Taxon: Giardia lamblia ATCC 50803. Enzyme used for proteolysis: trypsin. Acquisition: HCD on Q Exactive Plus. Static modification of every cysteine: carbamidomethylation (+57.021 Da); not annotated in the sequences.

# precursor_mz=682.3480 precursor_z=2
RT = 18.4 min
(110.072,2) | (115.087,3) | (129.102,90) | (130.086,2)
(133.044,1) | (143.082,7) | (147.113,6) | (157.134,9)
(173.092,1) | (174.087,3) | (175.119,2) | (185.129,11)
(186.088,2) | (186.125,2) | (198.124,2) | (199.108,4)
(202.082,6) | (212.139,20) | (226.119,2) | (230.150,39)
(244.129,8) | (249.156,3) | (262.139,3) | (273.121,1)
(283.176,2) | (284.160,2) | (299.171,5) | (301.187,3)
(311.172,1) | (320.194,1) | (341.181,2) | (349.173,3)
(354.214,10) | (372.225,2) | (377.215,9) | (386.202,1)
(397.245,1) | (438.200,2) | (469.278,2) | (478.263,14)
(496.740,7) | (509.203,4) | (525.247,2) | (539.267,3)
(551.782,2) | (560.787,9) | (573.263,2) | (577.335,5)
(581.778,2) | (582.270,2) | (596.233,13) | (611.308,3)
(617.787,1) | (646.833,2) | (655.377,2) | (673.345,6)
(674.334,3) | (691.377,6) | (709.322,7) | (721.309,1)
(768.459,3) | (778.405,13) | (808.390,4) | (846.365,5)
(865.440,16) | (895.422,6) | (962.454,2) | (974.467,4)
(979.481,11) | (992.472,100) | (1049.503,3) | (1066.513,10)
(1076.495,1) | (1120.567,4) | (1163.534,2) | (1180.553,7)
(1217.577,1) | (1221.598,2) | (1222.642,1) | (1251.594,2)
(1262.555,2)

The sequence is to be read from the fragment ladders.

For precursor m/z 682.3480 and charge 2+: neutral mass 1362.681 Da.

The y ions, taken from the C-terminus, build up from water plus a proton (19.018):
y1 147.113: +128.095 = K
y2 262.139: +115.026 = D
y3 349.173: +87.034 = S
y4 509.203: +160.030 = C(+57.02)
y5 596.233: +87.030 = S
y6 709.322: +113.089 = L/I
y7 808.390: +99.068 = V
y8 895.422: +87.032 = S
y9 992.472: +97.050 = P
y10 1120.567: +128.095 = K
Gap between the last y ion and the whole peptide (MH+): 243.12 = a gap that may be D + K, or R + S (this step gives no order)

b ions, from the N-terminus, starting at a proton (1.007):
b2 143.082: +142.075 = maybe A + A
b3 244.129: +101.047 = T
b4 372.225: +128.096 = K
b5 469.278: +97.053 = P
b 655.377: +186.099 = a gap that may be W, or S + V (this step gives no order)
b 768.459: +113.082 = L/I
b 1217.577: +449.118 = unidentified residues
How far from the last b ion to MH+ minus water? 128.10 = K

What the steps support is {142.075}TKPSVLSCSDK; they leave the rest open. I and L are not distinguished.

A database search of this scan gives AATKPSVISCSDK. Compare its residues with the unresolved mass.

AA weighs 142.074, for the gap of 142.075.
Its calculated mass is 1362.681 Da, and the precursor gives 1362.681.

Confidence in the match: 99%
Marked peaks: 147.113 y1; 262.139 y2; 349.173 y3; 509.203 y4; 596.233 y5; 709.322 y6; 808.390 y7; 895.422 y8; 992.472 y9; 496.740 y9(2+); 1120.567 y10; 560.787 y10(2+); 611.308 y11(2+); 646.833 y12(2+); 143.082 b2; 244.129 b3; 372.225 b4; 469.278 b5; 655.377 b7; 768.459 b8; 551.782 b11(2+); 1217.577 b12; 129.102 y1-18; 130.086 y1-17; 974.467 y9-18; 226.119 b3-18; 354.214 b4-18; 115.087 a2; 673.345 parent-18(2+); 283.176 internal-ATK-18; 284.160 internal-PSV; 301.187 internal-ATK; 397.245 internal-PSVI; 133.044 imm. C(cam)